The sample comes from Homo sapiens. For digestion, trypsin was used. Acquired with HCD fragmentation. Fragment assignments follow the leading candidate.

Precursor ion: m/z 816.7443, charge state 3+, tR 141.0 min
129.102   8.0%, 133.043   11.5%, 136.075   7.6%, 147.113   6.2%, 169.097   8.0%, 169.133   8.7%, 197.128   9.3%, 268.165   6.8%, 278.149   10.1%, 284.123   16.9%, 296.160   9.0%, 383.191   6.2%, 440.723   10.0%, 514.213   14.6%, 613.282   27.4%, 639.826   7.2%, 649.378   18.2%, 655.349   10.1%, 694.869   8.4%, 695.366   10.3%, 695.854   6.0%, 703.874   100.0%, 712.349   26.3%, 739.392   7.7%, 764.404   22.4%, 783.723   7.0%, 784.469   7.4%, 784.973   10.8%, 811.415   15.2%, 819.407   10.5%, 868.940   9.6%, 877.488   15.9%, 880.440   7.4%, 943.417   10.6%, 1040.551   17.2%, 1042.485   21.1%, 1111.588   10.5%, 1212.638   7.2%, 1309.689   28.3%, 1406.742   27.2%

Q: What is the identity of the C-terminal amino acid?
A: Lysine (K).

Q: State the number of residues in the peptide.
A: Length: 22 residues.

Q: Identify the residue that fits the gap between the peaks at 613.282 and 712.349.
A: Between the peaks lies a gap of 99.067, matching valine (V), for which the residue mass is 99.068.

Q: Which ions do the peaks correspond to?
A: 147.113 = y1+ +K | 649.378 = y5+ | 764.404 = y6+ +D | 877.488 = y7+ +I | 1040.551 = y8+ +Y | 1111.588 = y9+ +A | 1212.638 = y10+ +T | 1309.689 = y11+ +P | 655.349 = y11++ | 1406.742 = y12+ +P | 703.874 = y12++ | 739.392 = y13++ +A | 819.407 = y14++ +C[Carbamidomethyl] | 868.940 = y15++ +V | 783.723 = y21+++ | 197.128 = b2+ +VP | 268.165 = b3+ +A | 383.191 = b4+ +D | 613.282 = b6+ +TE | 712.349 = b7+ +V | 811.415 = b8+ +V | 1042.485 = b10+ +C[Carbamidomethyl]A | 129.102 = y1-H2O+ | 694.869 = y12-H2O++ | 695.366 = y12-NH3++ | 169.133 = a2+ | 169.097 = int. PA | 278.149 = int. PPT-H2O | 284.123 = int. PAD | 296.160 = int. PPT | 514.213 = int. PADTE | 133.043 = C(cam) immonium | 136.075 = Y immonium

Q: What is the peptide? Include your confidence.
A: VPADTEVVC[Carbamidomethyl]APPTAYIDFARQK
Posterior probability: 98%